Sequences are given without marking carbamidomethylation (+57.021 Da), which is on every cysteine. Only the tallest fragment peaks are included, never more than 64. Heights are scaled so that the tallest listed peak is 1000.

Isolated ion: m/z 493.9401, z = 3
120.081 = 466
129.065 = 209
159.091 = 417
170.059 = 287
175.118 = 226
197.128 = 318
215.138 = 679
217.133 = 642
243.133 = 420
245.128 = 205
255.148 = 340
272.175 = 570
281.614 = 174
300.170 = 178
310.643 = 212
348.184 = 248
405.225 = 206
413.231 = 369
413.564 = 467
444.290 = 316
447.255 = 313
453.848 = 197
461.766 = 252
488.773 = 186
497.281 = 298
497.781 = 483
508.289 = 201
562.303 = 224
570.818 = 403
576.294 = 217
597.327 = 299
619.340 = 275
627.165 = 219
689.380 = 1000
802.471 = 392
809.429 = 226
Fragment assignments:
175.118	y(1)
444.290	y(4)
809.429	y(7)
405.225	y(7)^2
461.766	y(8)^2
497.281	y(9)^2
570.818	y(10)^2
619.340	y(11)^2
413.231	y(11)^3
243.133	b(2)
488.773	y(9)-17^2
562.303	y(10)-17^2
215.138	a(2)
120.081	immonium F
413.564	y(11)^3 isotope
Top candidate: ELPFAINNHGVLR [0.99]
Explained intensity: 41%
Bond coverage: 7 of 12
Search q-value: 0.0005
Species: Caenorhabditis elegans
Precursor neutral mass: 1478.798 Da
Stretches of unproven order: E1-L2, N7-H9, G10-L12

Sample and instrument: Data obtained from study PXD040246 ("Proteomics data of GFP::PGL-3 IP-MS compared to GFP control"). Organism: Caenorhabditis elegans. Sample details: material: embryos; treatment: heat stress (26 °C); extract: GFP-Trap immunoprecipitation. The peptides result from digestion with trypsin. Instrument: Orbitrap Exploris 480 (fragmentation by HCD).